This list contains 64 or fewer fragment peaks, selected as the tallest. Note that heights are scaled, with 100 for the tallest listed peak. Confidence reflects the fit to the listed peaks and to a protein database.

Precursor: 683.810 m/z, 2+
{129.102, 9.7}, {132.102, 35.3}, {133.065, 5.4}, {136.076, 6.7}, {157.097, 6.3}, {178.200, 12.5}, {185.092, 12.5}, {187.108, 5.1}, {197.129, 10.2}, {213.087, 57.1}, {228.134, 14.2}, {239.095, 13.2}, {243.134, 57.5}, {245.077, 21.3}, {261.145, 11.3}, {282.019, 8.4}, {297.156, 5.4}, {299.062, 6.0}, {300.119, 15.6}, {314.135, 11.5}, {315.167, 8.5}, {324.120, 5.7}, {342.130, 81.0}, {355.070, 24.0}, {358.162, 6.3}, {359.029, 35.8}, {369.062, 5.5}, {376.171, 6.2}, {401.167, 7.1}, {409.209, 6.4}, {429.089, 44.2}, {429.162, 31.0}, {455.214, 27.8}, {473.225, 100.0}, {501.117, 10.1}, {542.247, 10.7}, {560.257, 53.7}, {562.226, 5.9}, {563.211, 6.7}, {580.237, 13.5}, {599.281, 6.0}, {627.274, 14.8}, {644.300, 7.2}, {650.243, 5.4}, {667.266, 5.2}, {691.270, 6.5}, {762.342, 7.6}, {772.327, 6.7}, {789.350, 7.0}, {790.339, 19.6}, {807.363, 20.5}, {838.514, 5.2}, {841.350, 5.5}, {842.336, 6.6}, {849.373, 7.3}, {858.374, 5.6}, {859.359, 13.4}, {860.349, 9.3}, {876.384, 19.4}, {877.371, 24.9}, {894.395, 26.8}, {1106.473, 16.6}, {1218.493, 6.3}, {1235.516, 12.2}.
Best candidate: AGVSTNNYSPDEL
Posterior probability: 99%
Mods: none; Chemical formula: C57H87N15O24; Cleavages seen: 8 of 12; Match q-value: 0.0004; Measured neutral mass: 1365.605 Da; Stretches of unproven order: A1-V3, T5-N7
Identified fragments:
- y4+, 473.225
- internal PDE, 342.130
- y2-H2O+, 243.134
- internal PD, 213.087
- y5+, 560.257
- y1+, 132.102
- internal SPDE, 429.162
- y4-H2O+, 455.214
- b9+, 894.395
- b9-NH3+, 877.371
- internal DE, 245.077
- b8+, 807.363
- b8-NH3+, 790.339
- b9-H2O+, 876.384
- b11+, 1106.473
- internal SPD, 300.119
- b7-NH3+, 627.274
- b3+, 228.134
- internal SP, 185.092
- b12+, 1235.516
- y2+, 261.145
- y5-H2O+, 542.247
- internal GV-CO, 129.102
- b4+, 315.167
- b7+, 644.300
- b8-H2O+, 789.350
- Imm-Y, 136.076
- internal GV, 157.097
- y3-H2O+, 358.162
- b12-NH3+, 1218.493
- y3+, 376.171
- internal PDE-H2O, 324.120
- b4-H2O+, 297.156
- internal VS, 187.108

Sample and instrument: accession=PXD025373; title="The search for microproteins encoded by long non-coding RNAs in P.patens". Species sampled: Physcomitrium patens. Sample conditions: material: gametophore; extract: endogenous peptides. Sample preparation did not include digestion with a protease. Setup: Q Exactive HF, HCD.